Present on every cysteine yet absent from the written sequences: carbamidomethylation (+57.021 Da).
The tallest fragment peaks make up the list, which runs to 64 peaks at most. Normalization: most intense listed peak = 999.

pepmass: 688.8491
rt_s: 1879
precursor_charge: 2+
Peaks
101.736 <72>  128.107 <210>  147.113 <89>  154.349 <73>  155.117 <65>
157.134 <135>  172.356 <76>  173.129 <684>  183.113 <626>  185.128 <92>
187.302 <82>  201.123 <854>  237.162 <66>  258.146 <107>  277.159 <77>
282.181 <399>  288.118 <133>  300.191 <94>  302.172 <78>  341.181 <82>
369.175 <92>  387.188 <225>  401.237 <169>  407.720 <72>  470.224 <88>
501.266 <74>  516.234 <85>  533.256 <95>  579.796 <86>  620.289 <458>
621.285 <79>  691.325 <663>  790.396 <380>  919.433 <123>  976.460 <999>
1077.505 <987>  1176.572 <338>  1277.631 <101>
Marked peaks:
976.460	y9
1077.505	y10
201.123	b2
173.129	a2
691.325	y6
183.113	b2-H2O
620.289	y5
282.181	b3-H2O
790.396	y7
1176.572	y11
387.188	y3-H2O
401.237	b4
288.118	internal TGE
919.433	y8
258.146	y2-H2O
1277.631	y12
533.256	y4
300.191	b3
147.113	y1
516.234	y4-NH3
302.172	internal TVT
Plausible peptides:
* VTVTGEVASQEEK 99%
Modified residues: none
Elemental formula: C57H97N15O24
Precursor mass error: +0.4 ppm
Intensity explained: 83%
Bonds covered: 10 of 12
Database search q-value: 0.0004
Measured neutral mass: 1375.684 Da
Residues whose order the peaks leave open: Q10-E12

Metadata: The digestion used trypsin.